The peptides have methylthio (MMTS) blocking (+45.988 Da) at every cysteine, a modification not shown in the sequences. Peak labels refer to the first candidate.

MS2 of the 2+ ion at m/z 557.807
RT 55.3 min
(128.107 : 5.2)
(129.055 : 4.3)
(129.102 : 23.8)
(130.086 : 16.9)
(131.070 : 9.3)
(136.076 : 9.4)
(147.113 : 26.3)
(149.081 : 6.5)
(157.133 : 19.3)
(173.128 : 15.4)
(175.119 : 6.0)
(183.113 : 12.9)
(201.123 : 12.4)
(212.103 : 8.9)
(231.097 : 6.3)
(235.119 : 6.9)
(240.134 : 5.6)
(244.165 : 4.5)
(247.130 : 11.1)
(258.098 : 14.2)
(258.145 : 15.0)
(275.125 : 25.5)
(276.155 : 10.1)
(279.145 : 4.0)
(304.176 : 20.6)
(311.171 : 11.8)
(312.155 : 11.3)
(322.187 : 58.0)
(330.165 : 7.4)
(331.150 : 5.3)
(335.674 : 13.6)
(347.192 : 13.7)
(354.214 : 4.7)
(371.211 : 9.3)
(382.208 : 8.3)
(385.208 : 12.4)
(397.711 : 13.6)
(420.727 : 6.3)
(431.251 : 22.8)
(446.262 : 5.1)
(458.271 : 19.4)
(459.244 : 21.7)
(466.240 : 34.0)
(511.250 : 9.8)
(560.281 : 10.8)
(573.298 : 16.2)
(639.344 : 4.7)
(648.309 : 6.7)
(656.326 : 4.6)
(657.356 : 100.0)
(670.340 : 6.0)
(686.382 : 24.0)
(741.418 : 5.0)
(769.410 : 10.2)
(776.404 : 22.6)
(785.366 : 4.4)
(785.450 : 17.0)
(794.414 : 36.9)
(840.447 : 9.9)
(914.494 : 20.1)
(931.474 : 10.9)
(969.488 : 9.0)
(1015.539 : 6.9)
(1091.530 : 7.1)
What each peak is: [(173.128, "a_2"), (175.119, "y_1"), (183.113, "b_2-H2O"), (201.123, "b_2"), (312.155, "b_3-H2O"), (330.165, "b_3"), (354.214, "y_3-NH3"), (458.271, "y_4"), (573.298, "y_5"), (686.382, "y_6"), (785.450, "y_7"), (914.494, "y_8"), (1015.539, "y_9")]
Best match: VTEVLDSPVR
Probability correct: 99%
Molecular formula: C48H83N13O17 | Theoretical neutral mass: 1113.6030 Da | Share of listed intensity explained: 19% | Cleavages seen: 7 of 9 | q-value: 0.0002 | Protein match: COP1-interacting protein 7 (AXG93_3544s1010, A0A176VPS5) | Residues: 1660-1669 | Residues whose order the peaks leave open: S7-V9

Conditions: The sample analysed here came from Marchantia polymorpha. The peptides result from digestion with trypsin. Instrument and fragmentation method: Orbitrap Exploris 480, HCD.